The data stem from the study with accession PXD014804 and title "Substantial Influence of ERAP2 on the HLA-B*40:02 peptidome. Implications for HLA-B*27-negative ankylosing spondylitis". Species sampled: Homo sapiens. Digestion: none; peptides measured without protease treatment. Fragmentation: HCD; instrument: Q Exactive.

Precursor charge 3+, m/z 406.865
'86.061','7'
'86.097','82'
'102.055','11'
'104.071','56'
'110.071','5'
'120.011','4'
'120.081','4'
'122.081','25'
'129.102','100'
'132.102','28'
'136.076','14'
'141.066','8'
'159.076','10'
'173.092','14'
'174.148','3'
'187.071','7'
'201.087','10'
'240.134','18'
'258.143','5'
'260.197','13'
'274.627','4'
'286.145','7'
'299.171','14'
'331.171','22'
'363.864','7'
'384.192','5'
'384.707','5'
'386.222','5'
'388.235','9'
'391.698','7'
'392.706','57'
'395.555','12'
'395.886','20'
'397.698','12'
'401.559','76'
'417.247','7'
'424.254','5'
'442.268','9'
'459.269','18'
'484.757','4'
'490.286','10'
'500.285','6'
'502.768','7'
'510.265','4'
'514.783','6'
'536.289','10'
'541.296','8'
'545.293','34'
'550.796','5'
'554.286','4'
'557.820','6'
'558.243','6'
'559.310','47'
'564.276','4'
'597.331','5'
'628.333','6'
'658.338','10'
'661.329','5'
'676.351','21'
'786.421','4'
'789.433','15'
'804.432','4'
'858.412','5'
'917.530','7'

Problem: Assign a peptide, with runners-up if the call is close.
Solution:
1. GEKENPM(ox)REL (almost certain)

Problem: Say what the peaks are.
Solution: 132.102 (y1+) | 417.247 (y3+) | 564.276 (y4+) | 661.329 (y5+) | 331.171 (y5++) | 187.071 (b2+) | 558.243 (b5+) | 500.285 (y4-CH4SO+) | 597.331 (y5-CH4SO+) | 299.171 (y5-CH4SO++) | 159.076 (a2+) | 86.097 (immonium L/I) | 102.055 (immonium E)

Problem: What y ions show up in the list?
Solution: y1, y3, y4 and y5.

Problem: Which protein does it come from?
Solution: Large ribosomal subunit protein uL5 (RPL11, P62913), residues 6 to 15.